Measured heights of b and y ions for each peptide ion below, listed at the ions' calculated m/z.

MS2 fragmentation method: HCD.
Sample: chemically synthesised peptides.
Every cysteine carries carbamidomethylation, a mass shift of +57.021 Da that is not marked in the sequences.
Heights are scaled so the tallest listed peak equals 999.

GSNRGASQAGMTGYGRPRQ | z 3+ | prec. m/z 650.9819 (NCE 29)
147.076 (I=444) = y1+
307.180 (I=90) = y5++
400.230 (I=385) = y3+
415.199 (I=334) = b9++
415.205 (I=334) = b4+
443.710 (I=204) = b10++
467.746 (I=104) = y8++
509.230 (I=189) = b11++
561.777 (I=156) = y10++
597.296 (I=575) = y11++
630.295 (I=286) = b7+
661.325 (I=250) = y12++
704.841 (I=633) = y13++
740.360 (I=252) = y14++
758.354 (I=201) = b8+
768.870 (I=999) = y15++
776.358 (I=572) = b16++
829.391 (I=139) = b9+
886.413 (I=608) = b10+
934.485 (I=123) = y8+
1017.453 (I=280) = b11+

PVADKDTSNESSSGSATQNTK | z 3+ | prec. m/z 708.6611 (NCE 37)
147.113 (I=151) = y1+
197.128 (I=999) = b2+
248.160 (I=283) = y2+
268.166 (I=297) = b3+
362.203 (I=704) = y3+
383.193 (I=340) = b4+
407.701 (I=37) = b8++
464.722 (I=76) = b9++
490.262 (I=345) = y4+
529.243 (I=192) = b10++
572.759 (I=93) = b11++
591.310 (I=792) = y5+
598.773 (I=73) = y12++
662.347 (I=466) = y6+
727.362 (I=81) = b7+
749.379 (I=438) = y7+
806.400 (I=944) = y8+
814.394 (I=158) = b8+
871.395 (I=38) = y17++
893.432 (I=827) = y9+
928.437 (I=122) = b9+
964.427 (I=136) = y19++
980.464 (I=624) = y10+
1057.480 (I=91) = b10+
1067.496 (I=450) = y11+
1196.539 (I=88) = y12+
1310.582 (I=57) = y13+
1397.614 (I=47) = y14+

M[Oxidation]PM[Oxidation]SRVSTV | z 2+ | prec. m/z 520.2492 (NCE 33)
118.086 (I=299) = y1+
219.134 (I=413) = y2+
245.095 (I=224) = b2+
306.166 (I=51) = y3+
318.136 (I=34) = b5++
367.670 (I=50) = b6++
392.131 (I=38) = b3+
405.234 (I=28) = y4+
411.186 (I=90) = b7++
446.731 (I=999) = y8++
461.710 (I=109) = b8++
561.336 (I=148) = y5+
635.264 (I=66) = b5+
648.367 (I=817) = y6+
734.332 (I=60) = b6+
795.403 (I=678) = y7+
821.364 (I=151) = b7+
892.456 (I=618) = y8+
922.412 (I=68) = b8+

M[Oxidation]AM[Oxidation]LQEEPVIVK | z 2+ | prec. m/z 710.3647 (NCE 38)
147.113 (I=941) = y1+
219.080 (I=999) = b2+
246.181 (I=664) = y2+
359.265 (I=445) = y3+
366.115 (I=959) = b3+
458.334 (I=92) = y4+
555.386 (I=885) = y5+
607.258 (I=210) = b5+
684.429 (I=204) = y6+
813.472 (I=214) = y7+
865.343 (I=125) = b7+
941.530 (I=200) = y8+
1054.614 (I=168) = y9+

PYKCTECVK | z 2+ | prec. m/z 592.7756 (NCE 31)
147.113 (I=234) = y1+
261.123 (I=265) = b2+
462.717 (I=213) = y7++
544.249 (I=215) = y8++
796.333 (I=999) = y6+
924.428 (I=614) = y7+
1087.491 (I=332) = y8+

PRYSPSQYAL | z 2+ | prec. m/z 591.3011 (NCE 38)
132.102 (I=235) = y1+
203.139 (I=180) = y2+
254.161 (I=93) = b2+
301.158 (I=55) = b5++
408.704 (I=76) = b7++
504.257 (I=203) = b4+
688.341 (I=222) = b6+
816.400 (I=999) = b7+
979.463 (I=108) = b8+